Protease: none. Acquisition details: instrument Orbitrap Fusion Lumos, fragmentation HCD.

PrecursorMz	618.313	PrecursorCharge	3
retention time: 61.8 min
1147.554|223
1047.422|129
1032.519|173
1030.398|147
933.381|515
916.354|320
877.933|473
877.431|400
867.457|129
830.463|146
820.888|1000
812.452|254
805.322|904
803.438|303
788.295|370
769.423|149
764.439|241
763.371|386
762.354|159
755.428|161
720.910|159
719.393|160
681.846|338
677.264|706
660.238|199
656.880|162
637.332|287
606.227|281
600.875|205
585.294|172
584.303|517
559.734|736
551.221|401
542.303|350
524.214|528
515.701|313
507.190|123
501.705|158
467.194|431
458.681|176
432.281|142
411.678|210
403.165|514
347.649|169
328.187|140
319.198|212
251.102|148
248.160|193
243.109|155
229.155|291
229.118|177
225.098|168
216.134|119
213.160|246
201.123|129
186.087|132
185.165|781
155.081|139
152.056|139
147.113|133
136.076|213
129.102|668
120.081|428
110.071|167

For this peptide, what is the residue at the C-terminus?
Lysine, K.

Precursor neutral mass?
1851.917 Da, which is the difference m/z − 1.00728 multiplied by 3.

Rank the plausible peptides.
VLDYSKDYNHWLATK
Confidence: 0.99
Alternative assignments: n/a

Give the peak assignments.
110.071  immonium H
129.102  y1-18
136.076  immonium Y
147.113  y1
185.165  a2
213.160  b2
248.160  y2
319.198  y3
328.187  b3
432.281  y4
585.294  y14^3
681.846  y11^2
763.371  y12^2
820.888  y13^2
877.431  y14^2
877.933  y14^2+i
1032.519  y8
1147.554  y9